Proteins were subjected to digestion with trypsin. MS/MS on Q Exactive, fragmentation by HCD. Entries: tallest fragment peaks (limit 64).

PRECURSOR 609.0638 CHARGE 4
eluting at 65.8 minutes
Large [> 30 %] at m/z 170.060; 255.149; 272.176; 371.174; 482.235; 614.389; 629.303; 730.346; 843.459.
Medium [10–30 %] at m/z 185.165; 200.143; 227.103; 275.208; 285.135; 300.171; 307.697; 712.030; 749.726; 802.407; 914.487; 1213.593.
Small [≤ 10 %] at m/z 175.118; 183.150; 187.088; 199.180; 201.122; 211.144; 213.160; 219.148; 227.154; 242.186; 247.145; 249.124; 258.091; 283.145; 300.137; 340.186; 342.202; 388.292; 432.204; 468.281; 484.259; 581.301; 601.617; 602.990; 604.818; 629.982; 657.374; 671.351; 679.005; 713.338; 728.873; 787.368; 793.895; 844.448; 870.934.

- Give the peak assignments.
  275.21 y2 +KK; 388.29 y3 +L; 614.39 y5 +PE; 307.70 y5(2+); 843.46 y7 +ND; 914.49 y8 +A; 728.87 y13(2+); 802.41 y14(2+) +F; 870.93 y15(2+) +H; 629.98 y16(3+) +F; 679.01 y17(3+) +F; 712.03 y18(3+) +V; 749.73 y19(3+) +L; 300.17 b2 +WL; 793.90 y14-17(2+); 272.18 a2; 185.17 LV-28 internal; 213.16 LV internal; 219.15 VF-28 internal; 227.10 PE internal; 242.19 LK internal; 247.15 VF internal; 285.14 FH internal; 340.19 PEL internal; 432.20 FFH internal; 468.28 PELK internal

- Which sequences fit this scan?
  WLVFFHFGKNENANDPELKK
Confidence: 99%